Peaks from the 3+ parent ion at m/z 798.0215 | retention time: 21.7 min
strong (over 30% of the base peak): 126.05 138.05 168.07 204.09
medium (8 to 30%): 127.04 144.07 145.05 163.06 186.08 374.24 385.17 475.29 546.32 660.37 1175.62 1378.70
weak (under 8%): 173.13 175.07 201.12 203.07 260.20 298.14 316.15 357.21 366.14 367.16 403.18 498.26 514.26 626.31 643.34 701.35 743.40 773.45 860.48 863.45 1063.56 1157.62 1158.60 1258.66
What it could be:
- DSLSIN(HexNAc2Hex5)ATNIK [90%]
Calculated mass: 2391.0422 Da
Precursor error: +0.2 ppm
Bond coverage: 8 of 10
Species: Homo sapiens
Measured neutral mass: 2391.043 Da
Residues the ladder does not order: D1-S2, I10-K11
Annotated peaks:
260.20: y(2) +IK
374.24: y(3) +N
475.29: y(4) +T
546.32: y(5) +A
660.37: y(6) +N
773.45: y(7) +I
860.48: y(8) +S
203.07: b(2) +DS
316.15: b(3) +L
403.18: b(4) +S
701.35: b(7) +INA
357.21: y(3)-NH3
643.34: y(6)-NH3
298.14: b(3)-H2O
385.17: b(4)-H2O
498.26: b(5)-H2O
175.07: a(2)
138.05: HexNAc fragment
144.07: HexNAc fragment
168.07: HexNAc-2H2O
186.08: HexNAc-H2O
204.09: HexNAc
366.14: HexHexNAc
1175.62: Y0
1378.70: Y1
173.13: int(SL-CO)
201.12: int(SL)

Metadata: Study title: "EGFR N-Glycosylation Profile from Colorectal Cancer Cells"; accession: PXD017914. The origin of the sample is Homo sapiens. Recorded for this sample: material: EGFR immunoprecipitate from colorectal cancer cells (in-gel digest); extract: EGFR immunoprecipitation, ~170 kDa gel band. Proteolysis was carried out with trypsin. Instrument used: Orbitrap Fusion. Fragmentation used: HCD.